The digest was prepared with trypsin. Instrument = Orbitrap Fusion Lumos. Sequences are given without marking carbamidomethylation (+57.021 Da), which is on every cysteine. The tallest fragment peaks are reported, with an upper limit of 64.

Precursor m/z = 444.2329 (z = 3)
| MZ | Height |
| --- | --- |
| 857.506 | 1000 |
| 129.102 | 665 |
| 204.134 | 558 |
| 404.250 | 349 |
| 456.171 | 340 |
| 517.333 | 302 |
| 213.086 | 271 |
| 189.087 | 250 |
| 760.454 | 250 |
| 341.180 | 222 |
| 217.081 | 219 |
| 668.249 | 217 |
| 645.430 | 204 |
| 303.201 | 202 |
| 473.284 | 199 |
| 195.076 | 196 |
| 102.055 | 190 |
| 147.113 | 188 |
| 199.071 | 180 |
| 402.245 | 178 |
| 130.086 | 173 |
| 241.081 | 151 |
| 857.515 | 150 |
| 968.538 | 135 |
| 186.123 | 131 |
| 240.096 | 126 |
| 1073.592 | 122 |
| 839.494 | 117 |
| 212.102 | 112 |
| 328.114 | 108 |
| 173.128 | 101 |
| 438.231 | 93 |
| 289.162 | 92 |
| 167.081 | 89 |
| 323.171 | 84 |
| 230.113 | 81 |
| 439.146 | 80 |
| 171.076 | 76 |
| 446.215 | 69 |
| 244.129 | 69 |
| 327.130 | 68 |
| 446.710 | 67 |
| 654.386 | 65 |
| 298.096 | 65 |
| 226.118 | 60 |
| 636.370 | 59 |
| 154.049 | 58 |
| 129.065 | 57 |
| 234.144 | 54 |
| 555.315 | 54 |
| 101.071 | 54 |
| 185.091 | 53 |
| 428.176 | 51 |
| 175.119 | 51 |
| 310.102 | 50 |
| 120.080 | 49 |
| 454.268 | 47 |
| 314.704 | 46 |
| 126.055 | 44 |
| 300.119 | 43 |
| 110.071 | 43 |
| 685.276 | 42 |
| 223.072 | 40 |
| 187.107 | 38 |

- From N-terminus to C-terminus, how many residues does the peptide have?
  12 amino acid residues.

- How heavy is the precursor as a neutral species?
  It comes to 1329.677 Da, via (m/z − 1.00728) × 3.

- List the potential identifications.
  QESEPDKLTVGK (99%)

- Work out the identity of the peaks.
  101.071: a1; 102.055: imm E; 129.102: y1-H2O; 130.086: y1-NH3; 147.113: y1; 185.091: int PD-CO; 186.123: y2-H2O; 187.107: y2-NH3; 189.087: int ES-CO; 199.071: int ES-H2O; 204.134: y2; 213.086: int PD; 217.081: int ES; 230.113: a2; 240.096: b2-H2O; 241.081: b2-NH3; 244.129: int DK; 303.201: y3; 314.704: y6-NH3++; 327.130: b3-H2O; 328.114: b3-NH3; 341.180: int PDK; 404.250: y4; 438.231: parent-H2O+++; 454.268: int PDKL; 456.171: b4-H2O; 517.333: y5; 555.315: int PDKLT; 645.430: y6; 668.249: b6-H2O; 760.454: y7; 839.494: y8-H2O; 857.506: y8; 968.538: y9-H2O; 1073.592: y10

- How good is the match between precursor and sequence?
  The deviation from the calculated m/z of 444.2331 is -0.6 ppm.

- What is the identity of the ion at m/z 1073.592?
  The ion y10 gives the peak at m/z 1073.592; it corresponds to the last 10 residues (SEPDKLTVGK), charge 1+.

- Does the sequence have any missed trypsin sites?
  Total missed: 1 (after K7).